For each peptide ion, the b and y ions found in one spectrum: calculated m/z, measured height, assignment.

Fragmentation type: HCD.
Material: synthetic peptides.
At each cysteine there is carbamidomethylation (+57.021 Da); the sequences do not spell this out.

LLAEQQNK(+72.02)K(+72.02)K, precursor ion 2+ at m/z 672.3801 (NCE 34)
#1 (147.113, 164) y1
#2 (227.175, 620) b2
#3 (298.213, 138) b3
#4 (347.229, 309) y2
#5 (395.227, 19) y5^2
#6 (427.255, 33) b4
#7 (459.256, 50) y6^2
#8 (547.345, 224) y3
#9 (555.314, 17) b5
#10 (559.296, 46) y8^2
#11 (615.838, 26) y9^2
#12 (661.388, 331) y4
#13 (683.372, 18) b6
#14 (789.446, 285) y5
#15 (917.505, 303) y6
#16 (997.531, 19) b8
#17 (1046.548, 387) y7
#18 (1117.585, 1000) y8
#19 (1230.669, 82) y9

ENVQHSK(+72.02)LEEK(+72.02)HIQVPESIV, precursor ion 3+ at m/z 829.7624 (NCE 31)
#1 (118.086, 218) y1
#2 (231.170, 209) y2
#3 (244.093, 146) b2
#4 (318.202, 82) y3
#5 (348.159, 19) b6^2
#6 (447.245, 6) y4
#7 (471.220, 120) b4
#8 (544.298, 253) y5
#9 (608.279, 68) b5
#10 (611.346, 24) y10^2
#11 (643.366, 18) y6
#12 (695.311, 114) b6
#13 (733.860, 25) b11^2
#14 (740.388, 5) y12^2
#15 (802.389, 397) b12^2
#16 (858.931, 294) b13^2
#17 (884.509, 5) y8
#18 (895.427, 137) b7
#19 (922.961, 1000) b14^2
#20 (940.504, 24) y15^2
#21 (972.495, 906) b15^2
#22 (1008.511, 87) b8
#23 (1021.021, 22) b16^2
#24 (1085.542, 128) b17^2
#25 (1129.058, 141) b18^2
#26 (1137.553, 49) b9
#27 (1185.600, 17) b19^2
#28 (1266.596, 63) b10
#29 (1466.712, 43) b11
#30 (1716.855, 15) b13

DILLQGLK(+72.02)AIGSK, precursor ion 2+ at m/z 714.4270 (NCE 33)
#1 (147.113, 136) y1
#2 (229.118, 1000) b2
#3 (234.145, 47) y2
#4 (291.166, 337) y3
#5 (342.202, 627) b3
#6 (404.250, 205) y4
#7 (455.286, 69) b4
#8 (475.287, 237) y5
#9 (487.287, 39) y9^2
#10 (543.830, 16) y10^2
#11 (569.348, 15) b10^2
#12 (640.366, 22) b6
#13 (675.404, 194) y6
#14 (788.488, 98) y7
#15 (845.509, 796) y8
#16 (973.568, 432) y9
#17 (1086.652, 365) y10
#18 (1199.736, 106) y11

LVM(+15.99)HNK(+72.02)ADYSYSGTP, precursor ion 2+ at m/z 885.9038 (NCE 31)
#1 (116.071, 1000) y1
#2 (213.160, 78) b2
#3 (217.118, 107) y2
#4 (274.140, 8) y3
#5 (360.195, 114) b3
#6 (441.729, 30) b7^2
#7 (499.242, 155) b8^2
#8 (524.235, 39) y5
#9 (580.774, 67) b9^2
#10 (611.297, 68) b5
#11 (624.290, 94) b10^2
#12 (749.338, 46) b12^2
#13 (811.413, 182) b6
#14 (882.450, 387) b7
#15 (889.357, 13) y8
#16 (960.395, 34) y9
#17 (997.477, 332) b8
#18 (1160.541, 266) b9
#19 (1247.573, 112) b10
#20 (1410.636, 36) b11
#21 (1411.612, 40) y12
#22 (1497.668, 18) b12
#23 (1554.689, 19) b13

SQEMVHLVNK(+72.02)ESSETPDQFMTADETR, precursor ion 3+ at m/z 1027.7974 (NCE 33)
#1 (175.119, 584) y1
#2 (216.098, 114) b2
#3 (276.167, 158) y2
#4 (345.140, 83) b3
#5 (405.209, 135) y3
#6 (476.181, 67) b4
#7 (520.236, 115) y4
#8 (591.273, 155) y5
#9 (619.814, 99) b10^2
#10 (655.788, 117) y11^2
#11 (692.321, 295) y6
#12 (712.308, 134) b6
#13 (823.361, 309) y7
#14 (825.392, 209) b7
#15 (924.461, 253) b8
#16 (970.430, 254) y8
#17 (1038.504, 128) b9
#18 (1098.488, 201) y9
#19 (1213.515, 153) y10
#20 (1238.620, 103) b10
#21 (1310.568, 1000) y11
#22 (1367.662, 129) b11
#23 (1411.616, 168) y12
#24 (1454.694, 67) b12
#25 (1627.690, 32) y14
#26 (1670.769, 37) b14
#27 (1714.722, 41) y15
#28 (1771.817, 49) b15

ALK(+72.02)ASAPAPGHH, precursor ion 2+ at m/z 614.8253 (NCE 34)
#1 (156.077, 138) y1
#2 (185.128, 105) b2
#3 (293.136, 89) y2
#4 (308.154, 12) y6^2
#5 (350.157, 32) y3
#6 (385.245, 606) b3
#7 (387.188, 5) y8^2
#8 (447.210, 1000) y4
#9 (456.282, 84) b4
#10 (518.247, 84) y5
#11 (522.765, 51) y10^2
#12 (543.314, 34) b5
#13 (579.307, 7) y11^2
#14 (615.300, 692) y6
#15 (686.337, 192) y7
#16 (773.369, 450) y8
#17 (844.406, 542) y9
#18 (1044.522, 136) y10
#19 (1073.574, 8) b11

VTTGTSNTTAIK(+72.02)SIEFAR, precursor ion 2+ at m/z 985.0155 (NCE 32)
#1 (175.119, 537) y1
#2 (201.123, 212) b2
#3 (246.156, 187) y2
#4 (302.171, 15) b3
#5 (393.224, 213) y3
#6 (460.240, 64) b5
#7 (522.267, 351) y4
#8 (547.272, 70) b6
#9 (635.351, 162) y5
#10 (661.315, 12) b7
#11 (722.383, 820) y6
#12 (724.386, 120) b14^2
#13 (755.399, 59) y13^2
#14 (762.363, 86) b8
#15 (863.411, 117) b9
#16 (884.957, 73) y16^2
#17 (922.499, 1000) y7
#18 (1035.583, 752) y8
#19 (1047.532, 60) b11
#20 (1106.620, 658) y9
#21 (1207.668, 309) y10
#22 (1308.716, 324) y11
#23 (1422.759, 199) y12
#24 (1509.791, 320) y13
#25 (1610.838, 42) y14
#26 (1667.860, 87) y15
#27 (1768.908, 27) y16

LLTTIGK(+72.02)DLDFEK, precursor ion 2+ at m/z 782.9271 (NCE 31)
#1 (147.113, 147) y1
#2 (227.175, 613) b2
#3 (276.155, 64) y2
#4 (328.223, 136) b3
#5 (400.250, 3) b7^2
#6 (423.224, 240) y3
#7 (429.271, 59) b4
#8 (483.743, 15) y7^2
#9 (512.253, 25) y8^2
#10 (538.251, 173) y4
#11 (542.355, 31) b5
#12 (568.795, 61) y9^2
#13 (619.319, 11) y10^2
#14 (651.335, 179) y5
#15 (669.843, 16) y11^2
#16 (726.385, 1) y12^2
#17 (766.362, 249) y6
#18 (799.492, 12) b7
#19 (966.478, 131) y7
#20 (1023.499, 1000) y8
#21 (1136.583, 269) y9
#22 (1237.631, 222) y10
#23 (1338.679, 283) y11
#24 (1451.763, 10) y12

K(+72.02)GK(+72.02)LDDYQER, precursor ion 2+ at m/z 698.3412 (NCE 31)
#1 (175.119, 192) y1
#2 (258.145, 266) b2
#3 (304.162, 107) y2
#4 (401.203, 3) b6^2
#5 (413.172, 1) y6^2
#6 (432.220, 98) y3
#7 (458.261, 1000) b3
#8 (569.772, 25) y8^2
#9 (571.345, 72) b4
#10 (595.283, 323) y4
#11 (686.372, 73) b5
#12 (710.310, 251) y5
#13 (801.399, 24) b6
#14 (825.337, 621) y6
#15 (938.421, 673) y7
#16 (964.462, 4) b7
#17 (1092.521, 7) b8
#18 (1138.537, 223) y8
#19 (1195.559, 412) y9
#20 (1221.563, 13) b9